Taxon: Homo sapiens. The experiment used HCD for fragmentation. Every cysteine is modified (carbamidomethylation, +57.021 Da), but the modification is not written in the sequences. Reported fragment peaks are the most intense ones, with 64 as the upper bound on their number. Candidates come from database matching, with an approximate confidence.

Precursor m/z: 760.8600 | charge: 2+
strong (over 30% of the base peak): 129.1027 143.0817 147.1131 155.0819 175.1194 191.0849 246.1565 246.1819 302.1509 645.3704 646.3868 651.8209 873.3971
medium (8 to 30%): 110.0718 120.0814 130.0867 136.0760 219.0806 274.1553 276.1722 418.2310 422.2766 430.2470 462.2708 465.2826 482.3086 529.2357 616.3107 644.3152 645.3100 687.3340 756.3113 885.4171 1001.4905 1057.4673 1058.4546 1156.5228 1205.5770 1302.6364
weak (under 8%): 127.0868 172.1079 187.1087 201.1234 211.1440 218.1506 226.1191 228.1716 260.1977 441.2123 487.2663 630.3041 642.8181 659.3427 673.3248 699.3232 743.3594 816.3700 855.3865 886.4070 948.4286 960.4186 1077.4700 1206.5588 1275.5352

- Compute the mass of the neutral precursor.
  From (m/z − 1.00728) × 2 we get 1519.705 Da.

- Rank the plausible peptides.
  {"SMPGFKGEGPDGDVK": "confident, 99%"}

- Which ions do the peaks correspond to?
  {"147.1131": "y(1)", "246.1819": "y(2)", "418.2310": "y(4)", "687.3340": "y(7)", "816.3700": "y(8)", "873.3971": "y(9)", "1001.4905": "y(10)", "1205.5770": "y(12)", "1302.6364": "y(13)", "651.8209": "y(13)++", "219.0806": "b(2)", "1275.5352": "b(13)", "129.1027": "y(1)-H2O", "130.0867": "y(1)-NH3", "228.1716": "y(2)-H2O", "855.3865": "y(9)-H2O", "642.8181": "y(13)-H2O++", "191.0849": "a(2)", "302.1509": "PGF internal", "430.2470": "PGFK internal", "487.2663": "PGFKG internal", "616.3107": "PGFKGE internal", "120.0814": "imm(F)"}

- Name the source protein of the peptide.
  Neuroblast differentiation-associated protein AHNAK (AHNAK, Q09666), residues 2647 to 2661.

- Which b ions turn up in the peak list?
  b2 and b13.

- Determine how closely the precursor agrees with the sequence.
  Calculated m/z: 760.8561; error: +5.1 ppm.

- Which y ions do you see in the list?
  y1, y2, y4, y7, y8, y9, y10, y12 and y13.